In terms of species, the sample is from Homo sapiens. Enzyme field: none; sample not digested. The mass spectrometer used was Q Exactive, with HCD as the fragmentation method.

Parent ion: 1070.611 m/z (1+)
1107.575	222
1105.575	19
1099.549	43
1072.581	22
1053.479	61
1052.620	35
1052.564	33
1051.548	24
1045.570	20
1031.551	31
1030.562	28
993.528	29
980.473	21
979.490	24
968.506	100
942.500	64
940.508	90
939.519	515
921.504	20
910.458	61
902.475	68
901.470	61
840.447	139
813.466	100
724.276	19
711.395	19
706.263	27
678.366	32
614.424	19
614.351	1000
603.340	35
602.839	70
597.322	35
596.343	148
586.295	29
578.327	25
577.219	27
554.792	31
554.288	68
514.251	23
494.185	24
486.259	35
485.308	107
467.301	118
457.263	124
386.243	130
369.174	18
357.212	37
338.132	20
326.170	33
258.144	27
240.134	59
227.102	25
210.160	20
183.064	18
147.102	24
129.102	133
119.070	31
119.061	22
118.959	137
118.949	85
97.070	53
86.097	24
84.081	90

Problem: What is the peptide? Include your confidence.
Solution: KEKVEPEVL, 99%

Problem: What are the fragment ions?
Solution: 84.08: Imm-K-NH3; 86.10: Imm-L/I; 227.10: internal EP; 258.14: b2; 326.17: internal VEP; 357.21: internal EKV; 386.24: b3; 457.26: y4; 467.30: b4-H2O; 485.31: b4; 596.34: b5-H2O; 597.32: b5-NH3; 614.35: b5; 711.40: b6; 813.47: y7; 840.45: b7; 921.50: b8-H2O; 939.52: b8; 942.50: y8; 1052.62: parent-H2O

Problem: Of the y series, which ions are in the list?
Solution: y4, y7 and y8.

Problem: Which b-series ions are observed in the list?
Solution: b2, b3, b4, b5, b6, b7 and b8.

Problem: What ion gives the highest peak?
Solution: The identity of the m/z 614.351 peak is b5: the first 5 residues (KEKVE), charge 1+.